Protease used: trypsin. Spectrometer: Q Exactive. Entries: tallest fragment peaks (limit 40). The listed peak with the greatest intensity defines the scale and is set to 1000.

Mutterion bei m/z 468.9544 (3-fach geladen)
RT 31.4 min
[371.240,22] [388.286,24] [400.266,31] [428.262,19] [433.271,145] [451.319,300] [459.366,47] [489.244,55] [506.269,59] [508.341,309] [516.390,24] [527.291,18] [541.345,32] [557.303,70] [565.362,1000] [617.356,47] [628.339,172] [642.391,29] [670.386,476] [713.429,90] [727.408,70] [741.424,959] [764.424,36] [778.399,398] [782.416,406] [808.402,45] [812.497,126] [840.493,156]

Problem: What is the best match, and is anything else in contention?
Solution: ITRGIEAVGGK[TMTpro]
Confidence: confident
Lower-ranked matches: -

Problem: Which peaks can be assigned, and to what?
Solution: 371.240 -> b3; 400.266 -> a4; 428.262 -> b4; 451.319 -> y1; 508.341 -> y2; 541.345 -> b5; 565.362 -> y3; 642.391 -> a6; 670.386 -> b6; 713.429 -> a7; 741.424 -> b7; 812.497 -> a8; 840.493 -> b8

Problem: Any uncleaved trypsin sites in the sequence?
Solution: 1, C-terminal to R3.

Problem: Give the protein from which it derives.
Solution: Cytochrome b-c1 complex subunit 2, mitochondrial (UQCRC2, P22695), residues 99 to 109.

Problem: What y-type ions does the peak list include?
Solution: y1, y2 and y3.

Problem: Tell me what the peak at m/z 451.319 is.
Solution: m/z 451.319: y1, the last residue (K), charge 1+.